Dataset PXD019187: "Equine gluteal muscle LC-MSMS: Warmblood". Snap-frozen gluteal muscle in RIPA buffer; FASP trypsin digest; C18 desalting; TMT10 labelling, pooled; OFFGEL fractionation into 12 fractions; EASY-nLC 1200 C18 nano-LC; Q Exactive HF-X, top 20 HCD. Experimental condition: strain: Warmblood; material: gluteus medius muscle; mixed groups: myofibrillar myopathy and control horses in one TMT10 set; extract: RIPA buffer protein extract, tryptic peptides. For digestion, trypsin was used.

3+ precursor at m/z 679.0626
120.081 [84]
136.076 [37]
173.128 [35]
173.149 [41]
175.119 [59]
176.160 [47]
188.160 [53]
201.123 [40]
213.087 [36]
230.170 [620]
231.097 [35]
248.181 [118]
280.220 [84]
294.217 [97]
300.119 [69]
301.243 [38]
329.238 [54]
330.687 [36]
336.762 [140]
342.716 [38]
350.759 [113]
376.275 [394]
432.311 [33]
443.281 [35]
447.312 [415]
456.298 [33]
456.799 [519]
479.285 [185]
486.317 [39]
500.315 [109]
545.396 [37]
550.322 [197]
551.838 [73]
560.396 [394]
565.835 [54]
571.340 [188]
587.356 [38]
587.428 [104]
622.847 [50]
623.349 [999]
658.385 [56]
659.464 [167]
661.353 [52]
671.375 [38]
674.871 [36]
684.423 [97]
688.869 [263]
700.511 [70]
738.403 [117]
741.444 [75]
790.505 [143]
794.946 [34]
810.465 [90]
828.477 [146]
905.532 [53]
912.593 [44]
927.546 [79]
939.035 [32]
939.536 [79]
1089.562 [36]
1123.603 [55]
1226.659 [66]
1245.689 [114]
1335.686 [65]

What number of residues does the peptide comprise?
12 residues long.

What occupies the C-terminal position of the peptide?
Lysine, symbol K.

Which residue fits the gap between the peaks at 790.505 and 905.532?
Here the gap is 115.027, a match for aspartate (D) with its residue mass of 115.027.

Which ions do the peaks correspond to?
[(623.349, "b7(2+)"), (230.170, "whole tag"), (456.799, "b4(2+)"), (447.312, "y2"), (560.396, "y3"), (376.275, "y1"), (688.869, "b8(2+)"), (659.464, "y4"), (790.505, "y5"), (738.403, "b9(2+)"), (1245.689, "b7"), (350.759, "b2(2+)"), (500.315, "b5(2+)"), (587.428, "b1"), (294.217, "b1(2+)"), (700.511, "b2"), (300.119, "PDS internal"), (1335.686, "y10"), (1123.603, "y8"), (565.835, "b6(2+)"), (905.532, "y6"), (912.593, "b4"), (213.087, "PD internal"), (794.946, "b10(2+)")]

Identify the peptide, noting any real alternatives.
[TMT6plex]-K[TMT6plex]LPDSMDMVLAK[TMT6plex]
Certainty: near certain, 99%
Other possibilities: none